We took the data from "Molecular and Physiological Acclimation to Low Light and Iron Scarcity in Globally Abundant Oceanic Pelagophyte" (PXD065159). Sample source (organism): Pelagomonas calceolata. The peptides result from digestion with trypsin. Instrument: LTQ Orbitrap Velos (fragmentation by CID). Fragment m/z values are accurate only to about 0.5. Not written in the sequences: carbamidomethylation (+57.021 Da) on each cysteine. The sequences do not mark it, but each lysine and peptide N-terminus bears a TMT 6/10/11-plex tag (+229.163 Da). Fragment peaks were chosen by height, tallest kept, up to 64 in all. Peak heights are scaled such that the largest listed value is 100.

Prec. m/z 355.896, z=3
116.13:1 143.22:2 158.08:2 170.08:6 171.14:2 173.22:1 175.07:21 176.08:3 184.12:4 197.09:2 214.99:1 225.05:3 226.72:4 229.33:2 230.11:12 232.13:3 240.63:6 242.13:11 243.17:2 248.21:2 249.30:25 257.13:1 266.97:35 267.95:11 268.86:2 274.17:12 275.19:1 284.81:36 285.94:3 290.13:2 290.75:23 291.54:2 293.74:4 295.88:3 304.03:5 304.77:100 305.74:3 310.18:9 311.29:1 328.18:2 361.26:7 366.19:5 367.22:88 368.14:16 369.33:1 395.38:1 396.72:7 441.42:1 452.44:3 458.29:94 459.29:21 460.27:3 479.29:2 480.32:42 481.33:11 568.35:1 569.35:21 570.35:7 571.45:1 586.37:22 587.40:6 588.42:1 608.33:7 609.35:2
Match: HIQLAVR, probability 85%; or HLQIAVR, probability 10%
Modifications: only the fixed ones
Formula: C45[13C]4H85N14[15N]O11
Share of listed intensity explained: 69%
Peak labels (first sequence):
ion	m/z
y1-NH3+	158.08
y1+	175.07
b1++	184.12
y4++	230.11
b2++	240.63
y2+	274.17
y5++	293.74
b3++	304.77
y3-NH3+	328.18
b4++	361.26
b1+	367.22
b1+ M+1	368.14
b5++	396.72
y4+	458.29
y4+ M+1	459.29
b2+	480.32
b2+ M+1	481.33
y5-NH3+	569.35
y5-NH3+ M+1	570.35
y5+	586.37
y5+ M+1	587.40
b3+	608.33
b3+ M+1	609.35